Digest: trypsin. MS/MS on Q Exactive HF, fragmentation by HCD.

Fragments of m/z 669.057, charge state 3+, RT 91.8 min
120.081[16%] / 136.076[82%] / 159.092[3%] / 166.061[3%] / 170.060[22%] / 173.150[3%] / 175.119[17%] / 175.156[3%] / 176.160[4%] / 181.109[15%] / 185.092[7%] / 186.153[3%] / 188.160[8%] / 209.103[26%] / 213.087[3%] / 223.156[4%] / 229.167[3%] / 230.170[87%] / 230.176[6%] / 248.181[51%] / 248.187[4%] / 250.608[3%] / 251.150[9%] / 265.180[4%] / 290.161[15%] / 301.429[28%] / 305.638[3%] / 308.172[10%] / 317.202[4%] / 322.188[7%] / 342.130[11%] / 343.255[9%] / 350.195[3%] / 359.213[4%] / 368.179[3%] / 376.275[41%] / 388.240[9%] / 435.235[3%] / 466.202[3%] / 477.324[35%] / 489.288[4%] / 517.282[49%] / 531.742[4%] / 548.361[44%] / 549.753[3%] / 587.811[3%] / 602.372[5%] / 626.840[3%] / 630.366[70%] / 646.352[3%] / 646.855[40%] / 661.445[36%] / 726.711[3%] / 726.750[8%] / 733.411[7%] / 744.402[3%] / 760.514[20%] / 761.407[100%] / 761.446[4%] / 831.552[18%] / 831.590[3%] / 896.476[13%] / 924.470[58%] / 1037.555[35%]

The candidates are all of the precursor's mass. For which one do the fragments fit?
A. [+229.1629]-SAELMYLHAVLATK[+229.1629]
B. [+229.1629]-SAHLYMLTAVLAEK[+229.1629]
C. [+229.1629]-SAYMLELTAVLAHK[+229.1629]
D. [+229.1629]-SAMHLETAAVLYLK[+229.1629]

Option A. Matches among the b and y ions: 14 for A, 3 for B, 5 for C and 3 for D.

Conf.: 99%
Assignments:
| m/z | ion |
|---|---|
| 136.076 | immonium Y |
| 181.109 | internal HA-CO |
| 209.103 | internal HA |
| 223.156 | internal LH-CO |
| 230.170 | cleaved tag |
| 251.150 | internal LH |
| 308.172 | internal HAV |
| 317.202 | b1+ |
| 322.188 | internal LHA |
| 376.275 | y1+ |
| 388.240 | b2+ |
| 477.324 | y2+ |
| 489.288 | a3+ |
| 517.282 | b3+ |
| 548.361 | y3+ |
| 587.811 | b8++ |
| 602.372 | a4+ |
| 630.366 | b4+ |
| 661.445 | y4+ |
| 733.411 | a5+ |
| 760.514 | y5+ |
| 761.407 | b5+ |
| 831.552 | y6+ |
| 896.476 | a6+ |
| 924.470 | b6+ |
| 1037.555 | b7+ |